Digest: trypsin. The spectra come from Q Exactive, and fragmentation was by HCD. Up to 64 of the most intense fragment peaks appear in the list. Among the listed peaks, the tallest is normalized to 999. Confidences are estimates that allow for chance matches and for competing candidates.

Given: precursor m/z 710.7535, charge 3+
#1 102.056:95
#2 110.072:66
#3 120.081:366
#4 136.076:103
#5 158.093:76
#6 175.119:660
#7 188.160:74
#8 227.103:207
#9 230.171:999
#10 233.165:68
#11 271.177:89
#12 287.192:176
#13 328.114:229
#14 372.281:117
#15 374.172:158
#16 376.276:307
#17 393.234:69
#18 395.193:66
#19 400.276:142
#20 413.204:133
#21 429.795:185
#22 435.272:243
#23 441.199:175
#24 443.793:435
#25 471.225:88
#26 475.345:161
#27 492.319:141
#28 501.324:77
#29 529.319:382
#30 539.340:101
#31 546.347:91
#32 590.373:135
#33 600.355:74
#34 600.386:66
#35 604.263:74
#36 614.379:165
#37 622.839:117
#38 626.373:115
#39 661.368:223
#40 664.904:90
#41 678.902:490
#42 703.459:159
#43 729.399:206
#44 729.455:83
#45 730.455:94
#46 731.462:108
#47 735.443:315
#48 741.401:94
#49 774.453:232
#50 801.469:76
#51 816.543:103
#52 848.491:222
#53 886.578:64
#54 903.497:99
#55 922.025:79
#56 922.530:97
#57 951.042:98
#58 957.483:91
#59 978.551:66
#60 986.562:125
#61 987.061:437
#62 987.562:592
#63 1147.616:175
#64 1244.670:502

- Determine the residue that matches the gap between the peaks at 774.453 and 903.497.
  Gap 129.044: glutamate (E), residue mass 129.043.

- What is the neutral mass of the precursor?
  Using (m/z − 1.00728) × 3, the mass is 2129.239 Da.

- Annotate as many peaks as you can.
  immonium E 102.056 | immonium F 120.081 | y1-17 158.093 | y1 175.119 | internal-PE 227.103 | tag ion 230.171 | y2-17 271.177 | b1 287.192 | a2 372.281 | internal-PFE 374.172 | b2 400.276 | y3 435.272 | b4^2 443.793 | internal-PPFE 471.225 | b5^2 492.319 | a3 501.324 | b3 529.319 | b7^2 614.379 | y10^2 622.839 | y5 661.368 | b8^2 678.902 | b9^2 735.443 | y6 774.453 | y11^2 801.469 | b11^2 848.491 | b4 886.578 | y7 903.497 | b12^2 922.025 | y13^2 922.530 | y9 1147.616 | y10 1244.670

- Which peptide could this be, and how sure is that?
  [TMT6plex]-GIEK[TMT6plex]PPFELPEFIR (near certain)

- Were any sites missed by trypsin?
  No site was missed.

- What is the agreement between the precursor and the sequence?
  The m/z calculates to 710.7503, so the error is +4.5 ppm.